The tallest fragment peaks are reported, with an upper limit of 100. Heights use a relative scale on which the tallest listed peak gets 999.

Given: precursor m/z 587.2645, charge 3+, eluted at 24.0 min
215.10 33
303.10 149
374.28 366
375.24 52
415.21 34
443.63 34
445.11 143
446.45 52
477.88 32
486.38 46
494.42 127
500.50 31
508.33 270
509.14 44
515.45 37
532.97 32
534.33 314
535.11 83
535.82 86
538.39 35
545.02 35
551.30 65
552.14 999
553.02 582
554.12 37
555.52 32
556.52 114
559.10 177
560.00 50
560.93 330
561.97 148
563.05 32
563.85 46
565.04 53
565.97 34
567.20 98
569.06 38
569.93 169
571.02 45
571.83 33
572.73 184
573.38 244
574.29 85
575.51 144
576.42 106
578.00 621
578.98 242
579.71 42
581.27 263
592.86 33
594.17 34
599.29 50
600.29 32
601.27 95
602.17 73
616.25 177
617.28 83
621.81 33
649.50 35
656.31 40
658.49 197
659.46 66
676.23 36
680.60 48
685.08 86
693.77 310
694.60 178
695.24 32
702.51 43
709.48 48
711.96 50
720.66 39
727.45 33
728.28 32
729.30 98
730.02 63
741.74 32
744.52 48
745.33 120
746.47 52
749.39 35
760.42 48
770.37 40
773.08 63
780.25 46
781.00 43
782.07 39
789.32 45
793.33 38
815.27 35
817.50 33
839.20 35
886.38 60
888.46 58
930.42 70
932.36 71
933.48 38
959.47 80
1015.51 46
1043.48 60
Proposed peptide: MEM(ox)HIDIEEGNAAGAR
Confidence: 0.65
Other possibilities: M(ox)EMHIDIEEGNAAGAR 0.35
These differ only in where the modification sits.
Peaks accounted for, taking the likeliest candidate:
y3+ 303.10
y4+ 374.28
y4+ isotope 375.24
y5+ 445.11
y10++ 494.42
b8++ 508.33
b4+ 545.02
y11++ 552.14
y6+ 559.10
y6+ isotope 560.00
b9++ 572.73
parent-H2O+++ 581.27
b10++ 601.27
y7+ 616.25
y7+ isotope 617.28
b11++ 658.49
b12++ 693.77
b13++ 729.30
y8+ 745.33
y8+ isotope 746.47
b7+ 886.38
b8+ 1015.51

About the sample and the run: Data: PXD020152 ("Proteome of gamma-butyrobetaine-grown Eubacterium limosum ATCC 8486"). The sample under study is from Eubacterium limosum. The sample: strain: ATCC 8486; genome: CP019962.1; material: cells; treatment: gamma-butyrobetaine as growth substrate; dose: 50 mM; medium: defined anaerobic low salt medium. Peptides were generated by digestion with trypsin. Recorded on Orbitrap Fusion. Fragments were measured at unit resolution, so match them within 0.5 m/z.